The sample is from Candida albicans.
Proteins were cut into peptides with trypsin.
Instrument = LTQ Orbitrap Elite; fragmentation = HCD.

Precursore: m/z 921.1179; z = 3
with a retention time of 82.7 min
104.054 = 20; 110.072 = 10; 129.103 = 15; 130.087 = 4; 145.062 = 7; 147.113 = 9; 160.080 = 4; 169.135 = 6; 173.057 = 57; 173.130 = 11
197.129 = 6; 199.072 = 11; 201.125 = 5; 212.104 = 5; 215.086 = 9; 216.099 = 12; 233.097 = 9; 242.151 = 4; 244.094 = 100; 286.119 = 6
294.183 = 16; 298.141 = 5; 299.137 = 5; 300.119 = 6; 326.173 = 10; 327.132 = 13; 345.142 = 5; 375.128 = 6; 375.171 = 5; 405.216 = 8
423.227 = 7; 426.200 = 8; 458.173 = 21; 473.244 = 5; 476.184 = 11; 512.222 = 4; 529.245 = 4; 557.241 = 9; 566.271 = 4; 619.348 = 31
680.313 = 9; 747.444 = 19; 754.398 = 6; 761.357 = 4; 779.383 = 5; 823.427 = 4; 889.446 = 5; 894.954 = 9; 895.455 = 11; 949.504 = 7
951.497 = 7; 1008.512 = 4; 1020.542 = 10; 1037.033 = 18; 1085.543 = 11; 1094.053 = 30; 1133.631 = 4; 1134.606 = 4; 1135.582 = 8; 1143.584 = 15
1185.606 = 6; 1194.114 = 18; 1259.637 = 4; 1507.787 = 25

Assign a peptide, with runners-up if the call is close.
  DGAMTVNGNLGSHPNYLASDKPVEFK: 99%

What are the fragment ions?
M immonium 104.05, H immonium 110.07, y1-H2O 129.10, y1-NH3 130.09, a2 145.06, y1 147.11, int(PV-CO) 169.14, b2 173.06, int(TV-CO) 173.13, int(PV) 197.13, int(TV) 201.13, int(PN) 212.10, int(MT-H2O) 215.09, a3 216.10, int(MT) 233.10, b3 244.09, y2 294.18, int(PVE) 326.17, int(PNY) 375.17, y3-H2O 405.22, y3 423.23, b5-H2O 458.17, int(PVEF) 473.24, b5 476.18, b6-H2O 557.24, y5 619.35, y6 747.44, y13²⁺ 754.40, y16²⁺ 894.95, y16²⁺ iso1 895.46, y8 949.50, y17²⁺ 951.50, y18²⁺ 1008.51, y9 1020.54, y19²⁺ 1037.03, y20-NH3²⁺ 1085.54, y20²⁺ 1094.05, y10 1133.63, y21²⁺ 1143.58, y22-NH3²⁺ 1185.61, y22²⁺ 1194.11, y23²⁺ 1259.64, y13 1507.79